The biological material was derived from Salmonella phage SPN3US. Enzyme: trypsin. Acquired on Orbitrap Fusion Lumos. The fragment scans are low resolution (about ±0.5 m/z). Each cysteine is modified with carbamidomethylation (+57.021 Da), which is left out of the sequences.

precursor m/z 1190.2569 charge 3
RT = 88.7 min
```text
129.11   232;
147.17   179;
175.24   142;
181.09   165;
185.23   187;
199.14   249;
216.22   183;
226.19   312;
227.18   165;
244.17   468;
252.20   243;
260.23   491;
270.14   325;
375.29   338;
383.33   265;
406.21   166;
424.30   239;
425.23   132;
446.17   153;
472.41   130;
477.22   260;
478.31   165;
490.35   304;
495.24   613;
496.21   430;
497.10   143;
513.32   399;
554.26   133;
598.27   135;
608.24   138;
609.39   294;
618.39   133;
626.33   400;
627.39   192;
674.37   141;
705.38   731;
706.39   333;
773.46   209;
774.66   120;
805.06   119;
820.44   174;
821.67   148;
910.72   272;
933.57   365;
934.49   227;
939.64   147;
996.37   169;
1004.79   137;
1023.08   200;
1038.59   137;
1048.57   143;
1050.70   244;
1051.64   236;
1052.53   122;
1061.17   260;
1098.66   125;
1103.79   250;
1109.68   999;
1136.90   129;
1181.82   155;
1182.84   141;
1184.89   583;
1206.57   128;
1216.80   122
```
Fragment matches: y1 +K (147.17), y2 +L (260.23), y3 +D (375.29), y4 +D (490.35), y5 +K (618.39), y6 +S (705.38), y7 +D (820.44), y8 +I (933.57), y9 +D (1048.57), y11 +SA (1206.57), y19++ (1050.70), y21++ +GD (1136.90), b2 +EN (244.17), b5 +PTA (513.32), b6 +L (626.33), b7 +F (773.46), b9 +HQ (1038.59), b18++ (1004.79), b19++ +L (1061.17), b2-H2O (226.19), b4-H2O (424.30), b5-H2O (495.24), b6-NH3 (609.39), a2 (216.22), y30+++ or a10 (1109.68), y22++ or b22-H2O++ (1216.80), b6 isotope (627.39), y6 isotope (706.39), b7 isotope (774.66), y8 isotope (934.49)
Candidate: ENPTALFHQVCGDRPATLLLESADIDSKDDLK, 99%
PTMs: only the fixed ones
Chemical formula: C153H246N42O54S
Error: -0.7 ppm
Precursor neutral mass: 3567.749 Da
Stretches of unproven order: E1-N2, P3-A5, H8-Q9, V10-C11, G12-D13, R14-L18, L20-E21, S22-A23